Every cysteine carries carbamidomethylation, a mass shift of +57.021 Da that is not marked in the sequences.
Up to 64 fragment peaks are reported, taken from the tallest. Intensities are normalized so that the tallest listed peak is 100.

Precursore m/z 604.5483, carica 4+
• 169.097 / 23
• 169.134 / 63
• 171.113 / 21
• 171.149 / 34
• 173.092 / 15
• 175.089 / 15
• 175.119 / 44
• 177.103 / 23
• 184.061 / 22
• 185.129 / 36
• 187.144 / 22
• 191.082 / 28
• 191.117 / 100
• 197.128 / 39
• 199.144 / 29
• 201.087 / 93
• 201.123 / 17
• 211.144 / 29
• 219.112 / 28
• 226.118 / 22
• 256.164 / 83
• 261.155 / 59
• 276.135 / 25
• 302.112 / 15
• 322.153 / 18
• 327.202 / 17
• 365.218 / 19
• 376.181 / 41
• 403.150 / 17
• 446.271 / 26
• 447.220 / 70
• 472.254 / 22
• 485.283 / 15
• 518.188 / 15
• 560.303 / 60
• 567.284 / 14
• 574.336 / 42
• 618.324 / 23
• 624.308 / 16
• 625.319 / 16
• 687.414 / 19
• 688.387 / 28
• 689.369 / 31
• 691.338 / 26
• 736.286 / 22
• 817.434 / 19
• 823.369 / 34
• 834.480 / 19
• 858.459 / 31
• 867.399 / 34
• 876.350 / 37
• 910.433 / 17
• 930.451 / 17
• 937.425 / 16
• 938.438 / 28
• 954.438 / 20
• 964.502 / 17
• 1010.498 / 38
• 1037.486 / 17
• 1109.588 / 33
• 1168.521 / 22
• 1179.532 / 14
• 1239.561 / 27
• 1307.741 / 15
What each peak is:
261.155,y2
376.181,y3
447.220,y4
560.303,y5
691.338,y6
256.164,b3
Best hit: GVVVAMTLEEAHAAVDMMLADNK
Confidence: strong
Modified residues: none
Formula: C102H171N27O34S3
Monoisotopic mass: 2414.1644 Da
Bonds covered: 6 of 22
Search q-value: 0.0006
Species: Cupriavidus metallidurans
Stretches of unproven order: G1-V3, V4-M17, N22-K23

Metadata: Sample organism: Cupriavidus metallidurans CH34. Experimental condition: medium: Tris-buffered mineral salt medium with sodium gluconate. Digestion of the proteins employed trypsin. MS/MS on Orbitrap Exploris 480, fragmentation by HCD.